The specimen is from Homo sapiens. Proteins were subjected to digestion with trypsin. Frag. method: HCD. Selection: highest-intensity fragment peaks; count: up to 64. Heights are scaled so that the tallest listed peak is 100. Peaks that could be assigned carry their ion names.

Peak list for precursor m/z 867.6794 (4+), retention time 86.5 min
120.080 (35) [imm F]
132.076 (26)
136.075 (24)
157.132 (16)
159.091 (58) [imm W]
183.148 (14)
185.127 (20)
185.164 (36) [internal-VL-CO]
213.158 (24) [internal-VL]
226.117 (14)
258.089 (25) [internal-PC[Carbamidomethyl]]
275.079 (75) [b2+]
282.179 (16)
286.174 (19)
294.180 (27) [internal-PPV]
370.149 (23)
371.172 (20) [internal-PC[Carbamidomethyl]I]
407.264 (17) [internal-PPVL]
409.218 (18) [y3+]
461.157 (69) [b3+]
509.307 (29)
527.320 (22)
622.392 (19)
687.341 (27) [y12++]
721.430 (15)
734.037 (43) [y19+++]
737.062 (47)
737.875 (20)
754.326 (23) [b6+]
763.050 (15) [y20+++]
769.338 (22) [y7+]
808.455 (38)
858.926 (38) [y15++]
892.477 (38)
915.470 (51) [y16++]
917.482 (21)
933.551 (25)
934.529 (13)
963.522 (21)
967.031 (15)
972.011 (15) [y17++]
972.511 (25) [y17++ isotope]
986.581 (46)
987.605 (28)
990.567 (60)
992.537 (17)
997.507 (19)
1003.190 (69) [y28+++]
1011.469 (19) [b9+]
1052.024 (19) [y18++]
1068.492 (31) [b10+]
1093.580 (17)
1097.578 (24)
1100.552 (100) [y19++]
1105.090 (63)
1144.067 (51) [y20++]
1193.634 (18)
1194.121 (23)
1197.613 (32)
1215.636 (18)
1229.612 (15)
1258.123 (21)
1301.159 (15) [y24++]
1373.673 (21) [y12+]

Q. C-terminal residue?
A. Arginine (R).

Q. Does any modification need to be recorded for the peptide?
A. Yes, carbamidomethylation on C2 and carbamidomethylation on C14.

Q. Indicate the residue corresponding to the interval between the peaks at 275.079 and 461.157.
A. Difference 186.078, in line with tryptophan (W) (residue mass 186.079).

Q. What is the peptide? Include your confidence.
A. NC[Carbamidomethyl]WPPVLSGGISPC[Carbamidomethyl]IIIETPHKEIGTSDFSR [0.99]

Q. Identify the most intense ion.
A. That peak, m/z 1100.552, is y19++: the last 19 residues (PCIIIETPHKEIGTSDFSR), charge 2+.

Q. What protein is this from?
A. G1/S-specific cyclin-E2 (CCNE2, O96020), residues 56 to 86.

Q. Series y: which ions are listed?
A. y3, y7, y12, y15, y16, y17, y18, y19, y20, y24 and y28.

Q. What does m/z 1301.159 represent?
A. m/z 1301.159 is assigned as y24++, that is, the last 24 residues (SGGISPCIIIETPHKEIGTSDFSR), charge 2+.